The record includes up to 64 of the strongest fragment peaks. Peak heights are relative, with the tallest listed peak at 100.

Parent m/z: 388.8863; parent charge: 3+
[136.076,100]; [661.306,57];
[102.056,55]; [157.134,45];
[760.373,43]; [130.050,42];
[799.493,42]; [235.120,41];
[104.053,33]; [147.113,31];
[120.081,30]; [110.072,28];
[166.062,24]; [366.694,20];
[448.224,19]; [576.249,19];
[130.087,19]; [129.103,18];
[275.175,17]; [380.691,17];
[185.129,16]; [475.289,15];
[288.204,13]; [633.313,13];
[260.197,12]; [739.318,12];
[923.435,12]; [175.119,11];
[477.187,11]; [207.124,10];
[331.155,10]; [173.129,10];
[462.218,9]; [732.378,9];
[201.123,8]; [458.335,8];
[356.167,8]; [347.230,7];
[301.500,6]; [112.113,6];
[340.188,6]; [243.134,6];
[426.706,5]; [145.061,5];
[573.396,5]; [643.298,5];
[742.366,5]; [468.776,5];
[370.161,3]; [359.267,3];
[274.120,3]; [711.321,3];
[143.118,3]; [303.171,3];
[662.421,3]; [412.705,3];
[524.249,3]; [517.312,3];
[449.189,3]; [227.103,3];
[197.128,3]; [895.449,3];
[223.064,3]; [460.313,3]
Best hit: MPHPELLSIK, confident, 99%
Modifications: none
Chemical formula: C53H89N13O14S
Calculated monoisotopic mass: 1163.6373 Da
Share of listed intensity explained: 26%
Cleavages seen: 7 of 9
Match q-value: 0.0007
Observed mass: 1163.637 Da
Order not shown by the fragments: M1-P2, P4-E5
Annotation:
ion	m/z
Imm-E	102.056
Imm-M	104.053
Imm-H	110.072
y1-18	129.103
y1-17	130.087
y1	147.113
y2	260.197
y3	347.230
y4	460.313
y8^2	468.776
y5	573.396
y7	799.493

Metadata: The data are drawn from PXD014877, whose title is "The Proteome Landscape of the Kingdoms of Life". Peptides were produced with trypsin as the protease. Instrument and fragmentation method: Q Exactive, HCD.